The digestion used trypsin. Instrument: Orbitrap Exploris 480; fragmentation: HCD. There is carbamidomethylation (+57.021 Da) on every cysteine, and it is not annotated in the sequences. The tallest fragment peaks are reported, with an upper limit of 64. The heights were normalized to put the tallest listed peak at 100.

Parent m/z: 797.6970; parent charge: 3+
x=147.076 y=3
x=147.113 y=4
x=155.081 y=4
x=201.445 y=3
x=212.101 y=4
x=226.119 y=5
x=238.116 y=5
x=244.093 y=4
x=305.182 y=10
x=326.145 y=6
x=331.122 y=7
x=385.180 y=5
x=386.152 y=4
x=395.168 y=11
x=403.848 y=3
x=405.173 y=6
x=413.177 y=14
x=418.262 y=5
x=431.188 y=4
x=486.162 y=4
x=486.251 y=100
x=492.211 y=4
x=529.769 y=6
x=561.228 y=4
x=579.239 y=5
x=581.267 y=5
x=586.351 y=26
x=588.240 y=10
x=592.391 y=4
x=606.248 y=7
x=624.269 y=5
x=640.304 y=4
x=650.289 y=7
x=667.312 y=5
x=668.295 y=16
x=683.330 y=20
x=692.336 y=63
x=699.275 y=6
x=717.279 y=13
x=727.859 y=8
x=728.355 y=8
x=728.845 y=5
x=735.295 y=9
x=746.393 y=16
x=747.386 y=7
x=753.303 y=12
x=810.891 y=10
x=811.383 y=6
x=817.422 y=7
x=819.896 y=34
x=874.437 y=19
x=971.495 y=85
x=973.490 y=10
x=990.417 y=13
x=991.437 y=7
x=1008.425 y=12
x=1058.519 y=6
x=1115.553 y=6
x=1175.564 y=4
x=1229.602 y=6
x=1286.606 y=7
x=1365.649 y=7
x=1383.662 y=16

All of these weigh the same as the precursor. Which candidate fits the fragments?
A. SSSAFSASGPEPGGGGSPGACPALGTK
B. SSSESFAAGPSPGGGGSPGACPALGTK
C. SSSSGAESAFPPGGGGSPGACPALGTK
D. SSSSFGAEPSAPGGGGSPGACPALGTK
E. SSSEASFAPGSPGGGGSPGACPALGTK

D (SSSSFGAEPSAPGGGGSPGACPALGTK).

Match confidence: confident, 99%
Peak annotations:
a2: 147.08
y1: 147.11
internal PG: 155.08
internal PGG: 212.10
internal APG: 226.12
b3-H2O: 244.09
y3: 305.18
internal PGGGG: 326.15
b4-H2O: 331.12
internal PGAC: 386.15
internal FGAE: 405.17
internal PGGGGS: 413.18
y4: 418.26
y10++: 486.25
y11++: 529.77
y6: 586.35
b7-H2O: 606.25
b7: 624.27
y16-H2O++: 683.33
y16++: 692.34
y17++: 727.86
y17++ iso1: 728.36
b8-H2O: 735.30
y7: 746.39
b8: 753.30
y19-H2O++: 810.89
y19-NH3++: 811.38
y8: 817.42
y19++: 819.90
y9: 874.44
y10: 971.50
b11-H2O: 990.42
b11: 1008.43
y11: 1058.52
y12: 1115.55
y14: 1229.60
y15: 1286.61
y16-H2O: 1365.65
y16: 1383.66